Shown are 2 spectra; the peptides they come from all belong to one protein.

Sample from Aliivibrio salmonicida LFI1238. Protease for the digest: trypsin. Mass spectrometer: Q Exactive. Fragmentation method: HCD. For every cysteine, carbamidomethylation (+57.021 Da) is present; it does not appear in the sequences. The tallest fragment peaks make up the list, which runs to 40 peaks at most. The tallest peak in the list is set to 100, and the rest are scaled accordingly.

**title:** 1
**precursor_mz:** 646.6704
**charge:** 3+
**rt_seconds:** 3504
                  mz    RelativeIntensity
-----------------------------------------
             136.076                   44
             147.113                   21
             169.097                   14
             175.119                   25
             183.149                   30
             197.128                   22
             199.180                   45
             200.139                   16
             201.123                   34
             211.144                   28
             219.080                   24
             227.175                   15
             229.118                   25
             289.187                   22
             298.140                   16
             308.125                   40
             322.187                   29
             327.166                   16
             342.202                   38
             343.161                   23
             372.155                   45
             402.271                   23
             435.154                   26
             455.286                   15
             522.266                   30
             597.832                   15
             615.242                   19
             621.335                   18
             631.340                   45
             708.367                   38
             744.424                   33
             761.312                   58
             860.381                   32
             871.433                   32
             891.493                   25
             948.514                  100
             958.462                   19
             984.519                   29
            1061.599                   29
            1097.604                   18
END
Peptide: LIDILDPAESYSVAEFR, fairly high
Interpreted peaks:
Imm-Y 136.076
y1 175.119
a2 199.180
b2 227.175
int(PAE) 298.140
y2 322.187
b3 342.202
b4 455.286
y4 522.266
y5 621.335
y6 708.367
y7 871.433
y8 958.462

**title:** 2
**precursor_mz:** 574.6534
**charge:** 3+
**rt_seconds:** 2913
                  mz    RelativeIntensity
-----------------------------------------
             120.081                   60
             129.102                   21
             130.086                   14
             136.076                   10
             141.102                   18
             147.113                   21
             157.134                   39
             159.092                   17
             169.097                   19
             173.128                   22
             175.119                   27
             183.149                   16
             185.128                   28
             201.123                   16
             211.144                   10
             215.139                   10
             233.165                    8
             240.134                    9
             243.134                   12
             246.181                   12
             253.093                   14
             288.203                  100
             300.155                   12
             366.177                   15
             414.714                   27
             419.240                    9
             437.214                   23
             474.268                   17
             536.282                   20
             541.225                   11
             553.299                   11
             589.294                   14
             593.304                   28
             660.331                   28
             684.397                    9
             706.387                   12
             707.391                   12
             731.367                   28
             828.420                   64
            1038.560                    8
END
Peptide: ALLEGLSPLPAADADIR, high
Interpreted peaks:
int(PA-CO) 141.102
a2 157.134
int(PA) 169.097
int(LS-CO) 173.128
y1 175.119
int(PL-CO) 183.149
b2 185.128
int(LS) 201.123
int(PL) 211.144
int(LE-CO) 215.139
int(PAA) 240.134
int(LE) 243.134
y2 288.203
int(LEG) 300.155
y8²⁺ 414.714
y4 474.268
int(PAADAD) 541.225
y5 589.294
y6 660.331
b7 684.397
y7 731.367
y8 828.420
y10 1038.560

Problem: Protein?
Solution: tRNA dimethylallyltransferase (miaA, B6EMQ8).

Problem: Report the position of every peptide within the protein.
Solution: LIDILDPAESYSVAEFR (65-81), ALLEGLSPLPAADADIR (110-126).

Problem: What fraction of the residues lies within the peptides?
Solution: They cover 11% of the protein, 34 of its 313 residues.